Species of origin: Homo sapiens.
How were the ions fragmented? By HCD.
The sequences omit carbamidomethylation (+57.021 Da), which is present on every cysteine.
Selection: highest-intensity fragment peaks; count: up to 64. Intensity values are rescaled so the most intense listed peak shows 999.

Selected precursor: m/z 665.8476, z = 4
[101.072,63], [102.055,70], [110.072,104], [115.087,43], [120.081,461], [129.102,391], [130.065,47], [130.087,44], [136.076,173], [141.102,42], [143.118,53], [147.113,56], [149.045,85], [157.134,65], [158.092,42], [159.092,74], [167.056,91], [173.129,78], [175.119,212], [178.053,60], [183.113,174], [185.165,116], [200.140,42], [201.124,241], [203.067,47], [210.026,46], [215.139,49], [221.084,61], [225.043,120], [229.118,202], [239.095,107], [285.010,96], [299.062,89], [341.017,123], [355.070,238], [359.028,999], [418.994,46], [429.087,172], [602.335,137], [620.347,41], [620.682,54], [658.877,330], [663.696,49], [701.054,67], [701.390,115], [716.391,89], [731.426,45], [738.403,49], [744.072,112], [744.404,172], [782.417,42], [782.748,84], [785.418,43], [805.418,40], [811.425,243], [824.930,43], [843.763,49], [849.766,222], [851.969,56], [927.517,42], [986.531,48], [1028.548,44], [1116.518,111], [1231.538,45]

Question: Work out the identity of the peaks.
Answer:
immonium Q 101.072
immonium E 102.055
y1-17 158.092
y1 175.119
a2 201.124
b2 229.118
y11^2 602.335
y17^3 620.347
y17^3 iso1 620.682
y12^2 658.877
y19^3 701.054
y19^3 iso1 701.390
y13^2 716.391
y6 731.426
y20^3 744.072
y20^3 iso1 744.404
y21^3 782.417
y21^3 iso1 782.748
y22^3 811.425
y23^3 849.766
y16^2 851.969
y8-17 927.517
b10 1116.518

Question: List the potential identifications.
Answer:
#1 LDSDELERTGIDLGTTGRLQLMAR 99%

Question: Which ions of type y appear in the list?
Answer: y1, y6, y11, y12, y13, y16, y17, y19, y20, y21, y22 and y23.

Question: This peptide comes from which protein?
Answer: RNA-binding protein 39 (RBM39, Q14498), residues 339 to 362.

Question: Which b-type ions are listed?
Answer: b2 and b10.